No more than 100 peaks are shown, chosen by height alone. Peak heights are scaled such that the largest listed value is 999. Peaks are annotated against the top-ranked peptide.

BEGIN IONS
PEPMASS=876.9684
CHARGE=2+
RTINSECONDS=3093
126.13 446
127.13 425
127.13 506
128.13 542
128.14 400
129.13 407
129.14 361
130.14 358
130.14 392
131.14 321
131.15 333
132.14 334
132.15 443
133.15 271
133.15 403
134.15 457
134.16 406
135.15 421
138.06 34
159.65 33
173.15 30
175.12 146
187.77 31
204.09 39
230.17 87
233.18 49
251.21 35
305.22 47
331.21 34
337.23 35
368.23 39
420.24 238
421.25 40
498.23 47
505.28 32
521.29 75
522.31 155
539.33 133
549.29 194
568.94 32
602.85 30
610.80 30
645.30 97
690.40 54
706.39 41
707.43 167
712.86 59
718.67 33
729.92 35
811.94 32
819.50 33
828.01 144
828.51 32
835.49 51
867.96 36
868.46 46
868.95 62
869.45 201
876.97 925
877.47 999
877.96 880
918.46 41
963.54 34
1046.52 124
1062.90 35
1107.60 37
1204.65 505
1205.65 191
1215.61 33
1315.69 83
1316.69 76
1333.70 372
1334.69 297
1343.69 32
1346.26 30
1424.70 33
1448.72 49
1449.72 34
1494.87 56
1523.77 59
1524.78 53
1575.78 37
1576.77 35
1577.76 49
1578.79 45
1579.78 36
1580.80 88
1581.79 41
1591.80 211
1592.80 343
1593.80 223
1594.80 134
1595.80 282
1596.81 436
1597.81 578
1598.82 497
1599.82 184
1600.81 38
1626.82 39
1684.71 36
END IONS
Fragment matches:
- 126.13: reporter
- 127.13: reporter
- 127.13: reporter
- 128.13: reporter
- 128.14: reporter
- 129.13: reporter
- 129.14: reporter
- 130.14: reporter
- 130.14: reporter
- 131.14: reporter
- 131.15: reporter
- 132.14: reporter
- 132.15: reporter
- 133.15: reporter
- 133.15: reporter
- 134.15: reporter
- 134.16: reporter
- 135.15: reporter
- 175.12: y1+
- 305.22: whole tag
- 368.23: y3-NH3+
- 420.24: b1+
- 421.25: b1+ 13C
- 498.23: internal PGSQQ
- 521.29: a2+
- 522.31: y5-NH3+
- 539.33: y5+
- 549.29: b2+
- 690.40: y7-NH3+
- 707.43: y7+
- 835.49: y8+
- 867.96: precursor-H2O++
- 868.46: precursor-NH3++
- 868.95: precursor-NH3++ 13C
- 876.97: precursor++
- 877.47: precursor++ 13C
- 918.46: b6+
- 963.54: y9+
- 1046.52: b7+
- 1107.60: y11+
- 1204.65: y12+
- 1205.65: y12+ 13C
- 1315.69: y13-H2O+
- 1316.69: y13-H2O+ 13C
- 1333.70: y13+
- 1334.69: y13+ 13C
Suggested sequence: (tmtpro)-DEPGSQQPAPGPIR (0.99)
PTMs: a TMTpro tag on the N-terminus
Calculated mass: 1751.9127 Da
Bond coverage: 8 of 13
Residues the ladder does not order: G4-S5, P8-A9, P10-I13
Further peaks fit a co-eluting peptide: (tmtpro)-RSENEEFVEVGR [z=2] - y3+ 331.21, y6+ 706.39, b9+ 1424.70, b10+ 1523.77, b11+ 1580.80

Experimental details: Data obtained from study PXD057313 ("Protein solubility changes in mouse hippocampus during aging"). Source organism: Mus musculus. Sample conditions: run type: fraction series; material: hippocampus; fraction: 15. The digest was prepared with trypsin. Spectra were recorded on Orbitrap Exploris 480 using HCD fragmentation.